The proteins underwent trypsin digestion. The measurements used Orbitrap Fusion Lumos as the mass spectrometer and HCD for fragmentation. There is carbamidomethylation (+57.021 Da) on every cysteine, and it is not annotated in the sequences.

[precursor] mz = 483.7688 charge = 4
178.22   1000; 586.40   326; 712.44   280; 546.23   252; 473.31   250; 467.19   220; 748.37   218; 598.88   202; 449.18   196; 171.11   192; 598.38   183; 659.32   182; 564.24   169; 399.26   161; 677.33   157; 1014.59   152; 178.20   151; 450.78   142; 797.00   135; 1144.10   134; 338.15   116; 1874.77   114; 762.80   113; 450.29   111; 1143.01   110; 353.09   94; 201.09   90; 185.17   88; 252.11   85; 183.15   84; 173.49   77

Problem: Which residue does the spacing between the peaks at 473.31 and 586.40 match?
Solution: The difference is 113.09, which corresponds to leucine or isoleucine (L/I), residue mass 113.08.

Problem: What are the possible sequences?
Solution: {"EAHEPLAVADAK[GG]LGGVIK": "secure"}

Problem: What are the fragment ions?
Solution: 171.11: AV internal, 201.09: b2, 338.15: b3, 399.26: y4-NH3, 449.18: b4-H2O, 450.29: y8 2+, 467.19: b4, 473.31: y5, 546.23: b5-H2O, 564.24: b5, 586.40: y6, 659.32: b6-H2O, 677.33: b6, 748.37: b7, 1014.59: y9

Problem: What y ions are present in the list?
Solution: y5, y6, y8 and y9.

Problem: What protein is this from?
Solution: Nucleolar protein 58 (NOP58, Q9Y2X3), residues 82 to 99.

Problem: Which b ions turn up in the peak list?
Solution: b2, b3, b4, b5, b6 and b7.